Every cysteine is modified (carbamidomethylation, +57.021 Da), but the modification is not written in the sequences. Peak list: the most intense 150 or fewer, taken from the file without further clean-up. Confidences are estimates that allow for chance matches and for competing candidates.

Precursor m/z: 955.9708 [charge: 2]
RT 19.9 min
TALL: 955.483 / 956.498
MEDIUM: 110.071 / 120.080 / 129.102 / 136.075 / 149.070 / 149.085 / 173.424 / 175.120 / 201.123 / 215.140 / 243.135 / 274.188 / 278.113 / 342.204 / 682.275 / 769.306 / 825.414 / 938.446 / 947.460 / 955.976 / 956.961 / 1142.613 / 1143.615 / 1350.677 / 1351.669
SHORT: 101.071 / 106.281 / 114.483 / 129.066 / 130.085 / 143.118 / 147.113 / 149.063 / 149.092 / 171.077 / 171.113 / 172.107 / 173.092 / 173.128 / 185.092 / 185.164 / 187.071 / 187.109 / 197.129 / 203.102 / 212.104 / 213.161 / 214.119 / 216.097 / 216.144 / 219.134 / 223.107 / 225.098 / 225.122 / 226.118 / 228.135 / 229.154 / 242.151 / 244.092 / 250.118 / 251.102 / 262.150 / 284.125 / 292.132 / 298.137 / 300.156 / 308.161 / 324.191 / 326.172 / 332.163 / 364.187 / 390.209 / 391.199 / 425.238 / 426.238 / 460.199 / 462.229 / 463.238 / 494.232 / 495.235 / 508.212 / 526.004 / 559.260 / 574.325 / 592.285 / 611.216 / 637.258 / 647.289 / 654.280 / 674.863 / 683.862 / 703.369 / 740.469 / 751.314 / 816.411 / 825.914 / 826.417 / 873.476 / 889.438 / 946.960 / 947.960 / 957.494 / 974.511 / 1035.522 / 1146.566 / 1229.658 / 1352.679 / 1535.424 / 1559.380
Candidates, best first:
* SSSPADHSPATAVEAITNR (confidence 99%)
Theoretical neutral mass: 1909.9130 Da | Precursor error: +7.4 ppm | Explained intensity: 23% | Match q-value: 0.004 | Observed mass: 1909.927 Da | Termini: one end was not made by the enzyme | Order taken from the database: P4-D6, P9-A10, A12-V13, A15-I16, T17-N18
Assignments: immonium H (110.07); y1 (175.12); b3-H2O (244.09); int PAD (284.13); int AVE (300.16); y3 (390.21); b10-H2O++ (460.20); int PADHS (508.21); y5 (574.33); a7 (654.28); y13-H2O++ (674.86); b7 (682.28); y13++ (683.86); y6 (703.37); b8-H2O (751.31); b8 (769.31); y16-H2O++ (816.41); y16++ (825.41); y16++ isotope (825.91); y16++ 2nd isotope (826.42); y8 (873.48); p-H2O++ (946.96); p-NH3++ (947.46); p-NH3++ isotope (947.96); y9 (974.51); y11 (1142.61); y11 isotope (1143.62); y12 (1229.66)

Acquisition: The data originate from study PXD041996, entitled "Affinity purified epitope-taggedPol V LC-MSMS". Taxonomy: Arabidopsis thaliana. Conditions of this sample: strain: T87 cell line; material: cultured cells; genotype: stably expressing 3xFLAG-10xHis-NRPE1 and GFP; extract: anti-FLAG affinity purified Pol V complex; medium: JPL3 medium. Proteins were proteolysed with trypsin. Acquired on Q Exactive with HCD.